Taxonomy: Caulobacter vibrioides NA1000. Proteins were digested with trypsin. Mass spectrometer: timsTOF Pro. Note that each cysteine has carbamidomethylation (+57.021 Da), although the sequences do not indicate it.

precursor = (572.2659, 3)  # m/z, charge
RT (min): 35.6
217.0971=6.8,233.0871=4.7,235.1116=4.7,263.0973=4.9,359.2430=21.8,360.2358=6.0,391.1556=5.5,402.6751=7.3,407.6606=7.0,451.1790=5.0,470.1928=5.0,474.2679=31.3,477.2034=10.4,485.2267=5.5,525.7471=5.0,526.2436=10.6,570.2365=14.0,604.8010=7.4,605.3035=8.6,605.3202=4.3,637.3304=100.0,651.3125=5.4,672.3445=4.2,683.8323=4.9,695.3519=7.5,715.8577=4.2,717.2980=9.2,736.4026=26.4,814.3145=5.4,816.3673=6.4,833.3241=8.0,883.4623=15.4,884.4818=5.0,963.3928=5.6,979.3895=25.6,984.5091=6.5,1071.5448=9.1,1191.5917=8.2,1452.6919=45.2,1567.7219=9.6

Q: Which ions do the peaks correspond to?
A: [(359.2430, "y3"), (474.2679, "y4"), (637.3304, "y5"), (736.4026, "y6"), (883.4623, "y7"), (984.5091, "y8"), (1071.5448, "y9"), (604.8010, "y10++"), (1452.6919, "y12"), (1567.7219, "y13"), (979.3895, "b8"), (1191.5917, "y10-NH3"), (814.3145, "b7-H2O"), (407.6606, "b7-H2O++"), (235.1116, "a2"), (570.2365, "PM[Oxidation]HST internal"), (717.2980, "PM[Oxidation]HSTF internal"), (605.3035, "y10++ M+1")]

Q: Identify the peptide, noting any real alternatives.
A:
1. FDPM[Oxidation]HSTFVYDAIR [99%]